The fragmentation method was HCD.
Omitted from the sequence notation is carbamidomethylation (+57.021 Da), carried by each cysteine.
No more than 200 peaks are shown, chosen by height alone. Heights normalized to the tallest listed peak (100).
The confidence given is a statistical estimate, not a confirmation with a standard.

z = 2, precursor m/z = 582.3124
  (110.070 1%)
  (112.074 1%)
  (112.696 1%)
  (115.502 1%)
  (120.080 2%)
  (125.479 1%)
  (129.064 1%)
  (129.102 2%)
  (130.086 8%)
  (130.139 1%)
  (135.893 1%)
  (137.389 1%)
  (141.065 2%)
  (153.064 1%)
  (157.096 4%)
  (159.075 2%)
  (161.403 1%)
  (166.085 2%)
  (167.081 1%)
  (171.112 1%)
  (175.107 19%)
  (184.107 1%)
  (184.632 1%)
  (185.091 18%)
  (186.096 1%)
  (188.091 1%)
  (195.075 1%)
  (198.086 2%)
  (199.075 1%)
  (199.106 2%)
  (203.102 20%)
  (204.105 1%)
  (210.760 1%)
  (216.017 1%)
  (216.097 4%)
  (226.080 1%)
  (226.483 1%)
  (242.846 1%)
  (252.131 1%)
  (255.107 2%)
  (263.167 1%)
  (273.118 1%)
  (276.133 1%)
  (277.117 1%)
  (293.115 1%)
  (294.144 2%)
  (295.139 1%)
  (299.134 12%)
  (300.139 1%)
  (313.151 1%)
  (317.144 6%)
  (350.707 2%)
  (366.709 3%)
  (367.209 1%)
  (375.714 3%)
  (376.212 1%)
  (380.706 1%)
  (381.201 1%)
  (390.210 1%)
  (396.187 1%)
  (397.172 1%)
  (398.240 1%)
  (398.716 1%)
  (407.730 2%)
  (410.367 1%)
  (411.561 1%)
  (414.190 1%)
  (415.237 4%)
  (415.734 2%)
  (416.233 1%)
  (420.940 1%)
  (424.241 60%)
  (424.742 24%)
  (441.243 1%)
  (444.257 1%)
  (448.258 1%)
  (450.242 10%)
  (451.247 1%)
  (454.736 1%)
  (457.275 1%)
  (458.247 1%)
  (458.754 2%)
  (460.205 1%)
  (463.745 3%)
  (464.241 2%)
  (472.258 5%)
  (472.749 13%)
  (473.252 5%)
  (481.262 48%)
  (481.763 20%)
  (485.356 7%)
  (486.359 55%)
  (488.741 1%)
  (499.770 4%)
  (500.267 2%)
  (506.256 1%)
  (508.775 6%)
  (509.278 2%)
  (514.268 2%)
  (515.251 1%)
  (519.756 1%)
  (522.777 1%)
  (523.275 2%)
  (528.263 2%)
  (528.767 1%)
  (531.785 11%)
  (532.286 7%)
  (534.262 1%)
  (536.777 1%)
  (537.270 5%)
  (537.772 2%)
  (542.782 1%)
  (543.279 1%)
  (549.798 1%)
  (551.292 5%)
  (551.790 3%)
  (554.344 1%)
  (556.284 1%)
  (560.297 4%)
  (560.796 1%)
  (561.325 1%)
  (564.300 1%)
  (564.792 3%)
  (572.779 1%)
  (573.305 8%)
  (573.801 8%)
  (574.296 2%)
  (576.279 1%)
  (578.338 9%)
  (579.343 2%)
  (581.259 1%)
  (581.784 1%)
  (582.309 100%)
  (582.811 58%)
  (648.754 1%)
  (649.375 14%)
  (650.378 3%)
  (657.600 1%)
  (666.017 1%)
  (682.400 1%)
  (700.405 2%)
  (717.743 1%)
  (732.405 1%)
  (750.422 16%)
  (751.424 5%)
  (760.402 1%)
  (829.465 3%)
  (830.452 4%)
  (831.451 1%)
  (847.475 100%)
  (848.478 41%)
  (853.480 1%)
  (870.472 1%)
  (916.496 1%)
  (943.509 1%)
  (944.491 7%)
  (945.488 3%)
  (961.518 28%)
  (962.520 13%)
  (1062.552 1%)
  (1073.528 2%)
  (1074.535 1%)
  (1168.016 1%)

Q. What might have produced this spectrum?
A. TTNPTAKRQF
Match probability: 0.99
Not ruled out: none in contention

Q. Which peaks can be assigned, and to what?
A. 847.48 y7 | 582.31 precursor++ | 424.24 y7++ | 582.81 precursor++ 13C | 481.26 y8++ | 848.48 y7 13C | 961.52 y8 | 424.74 y7++ 13C | 203.10 b2 | 481.76 y8++ 13C | 175.11 a2 | 185.09 b2-H2O | 750.42 y6 | 649.38 y5 | 472.75 y8-NH3++ | 962.52 y8 13C | 299.13 b3-H2O | 531.79 y9++ | 450.24 y3 | 578.34 y4 | 573.80 precursor-NH3++ | 573.31 precursor-H2O++ | 532.29 y9++ 13C | 944.49 y8-NH3 | 317.14 b3 | 751.42 y6 13C | 472.26 y8-H2O++ | 473.25 y8-NH3++ 13C | 830.45 y7-NH3 | 216.10 internal TN | 415.24 y7-H2O++ | 499.77 b9++ | 945.49 y8-NH3 13C | 366.71 y6-H2O++ | 650.38 y5 13C | 375.71 y6++ | 829.47 y7-H2O | 523.28 y9-NH3++ | 198.09 internal TN-H2O | 579.34 y4 13C | 199.11 internal PT | 166.09 y1 | 120.08 imm. F | 294.14 y2 | 500.27 b9++ 13C | 522.78 y9-H2O++ | 831.45 y7-NH3 13C | 300.14 b3-H2O 13C | 276.13 y2-H2O | 171.11 internal PT-CO | 870.47 b8 | 451.25 y3 13C | 313.15 internal TNP | 277.12 y2-NH3 | 732.41 y6-H2O | 186.10 b2-H2O 13C | 682.40 internal PTAKRQ | 376.21 y6++ 13C | 943.51 y8-H2O | 398.24 internal PTAK | 367.21 y6-H2O++ 13C | 295.14 internal TNP-H2O | 397.17 b4-NH3 | 204.11 b2 13C | 396.19 b4-H2O

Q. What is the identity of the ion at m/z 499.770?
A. m/z 499.770 represents b9++, namely the first 9 residues (TTNPTAKRQ), charge 2+.

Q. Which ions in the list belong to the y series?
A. y1, y2, y3, y4, y5, y6, y7, y8 and y9.

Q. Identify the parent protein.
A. Talin-1 (TLN1, Q9Y490), residues 1516 to 1525.

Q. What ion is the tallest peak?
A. The ion y7 accounts for m/z 847.475: the last 7 residues (PTAKRQF), charge 1+.